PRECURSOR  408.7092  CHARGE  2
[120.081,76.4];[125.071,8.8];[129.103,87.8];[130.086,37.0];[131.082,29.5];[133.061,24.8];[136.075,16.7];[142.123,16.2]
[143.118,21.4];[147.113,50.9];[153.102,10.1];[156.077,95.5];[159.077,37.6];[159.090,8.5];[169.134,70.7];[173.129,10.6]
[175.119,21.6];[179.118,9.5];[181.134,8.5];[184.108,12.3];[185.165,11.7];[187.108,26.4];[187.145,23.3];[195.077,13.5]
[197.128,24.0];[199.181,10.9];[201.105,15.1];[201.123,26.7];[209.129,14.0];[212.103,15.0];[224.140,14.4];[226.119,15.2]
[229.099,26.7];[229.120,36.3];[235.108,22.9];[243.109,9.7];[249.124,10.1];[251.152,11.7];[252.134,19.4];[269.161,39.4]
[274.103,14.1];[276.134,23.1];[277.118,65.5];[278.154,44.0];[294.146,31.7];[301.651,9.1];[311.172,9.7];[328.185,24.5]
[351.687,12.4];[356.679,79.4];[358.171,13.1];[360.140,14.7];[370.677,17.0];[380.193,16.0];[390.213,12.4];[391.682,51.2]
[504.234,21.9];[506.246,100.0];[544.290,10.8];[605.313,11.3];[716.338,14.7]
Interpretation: NPVPMMK
Confidence: 0.98
Mass error: +0.6 ppm
Bond coverage: 5 of 6
Source protein: Hydroxyacyl-coenzyme A dehydrogenase, mitochondrial (Hadh, Q61425)
Species: Mus musculus
Peptide ends: one end was not made by the enzyme
Labelled peaks: 147.113 y1, 278.154 y2, 506.246 y4, 605.313 y5, 351.687 y6²⁺, 212.103 b2, 311.172 b3, 129.103 y1-H2O, 130.086 y1-NH3, 195.077 b2-NH3, 294.146 b3-NH3, 390.213 b4-H2O, 184.108 a2, 360.140 int PMM

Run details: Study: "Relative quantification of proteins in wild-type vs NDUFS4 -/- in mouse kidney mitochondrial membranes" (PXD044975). The sample derives from Mus musculus. Sample details: material: kidney mitochondrial membranes; genotype: Ndufs4 knockout (-/-); health: Leigh syndrome model; time: age 4-5 weeks. The digestion used trypsin. Mass spectrometer: Q Exactive HF. Fragmentation method: HCD.